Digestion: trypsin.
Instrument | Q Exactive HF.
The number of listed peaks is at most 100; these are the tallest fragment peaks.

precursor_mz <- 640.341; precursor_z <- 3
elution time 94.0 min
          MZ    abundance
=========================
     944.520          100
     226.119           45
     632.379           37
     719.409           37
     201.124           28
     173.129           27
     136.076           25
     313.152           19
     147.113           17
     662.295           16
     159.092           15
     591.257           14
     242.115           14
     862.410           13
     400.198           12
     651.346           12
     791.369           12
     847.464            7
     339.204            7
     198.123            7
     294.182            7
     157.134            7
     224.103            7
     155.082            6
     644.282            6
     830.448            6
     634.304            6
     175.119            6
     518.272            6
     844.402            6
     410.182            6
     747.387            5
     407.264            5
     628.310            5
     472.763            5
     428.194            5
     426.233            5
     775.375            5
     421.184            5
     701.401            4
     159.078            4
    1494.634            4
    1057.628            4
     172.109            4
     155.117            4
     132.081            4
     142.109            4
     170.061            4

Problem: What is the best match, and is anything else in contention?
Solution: LSPGSWYALPQSPQLFK 99%

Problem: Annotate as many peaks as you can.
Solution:
* 147.11 = y1
* 294.18 = y2
* 407.26 = y3
* 632.38 = y5
* 719.41 = y6
* 847.46 = y7
* 944.52 = y8
* 472.76 = y8^2+
* 201.12 = b2
* 628.31 = b6
* 791.37 = b7
* 862.41 = b8
* 701.40 = y6-H2O
* 830.45 = y7-NH3
* 844.40 = b8-H2O
* 173.13 = a2
* 155.08 = int PG
* 198.12 = int PQ-CO
* 224.10 = int SPG-H2O
* 226.12 = int PQ
* 242.12 = int SPG
* 313.15 = int PQS
* 339.20 = int LPQ
* 421.18 = int WYA
* 426.23 = int LPQS
* 428.19 = int PGSW
* 591.26 = int PGSWY
* 651.35 = int PQSPQL
* 662.30 = int PGSWYA
* 136.08 = immonium Y
* 159.09 = immonium W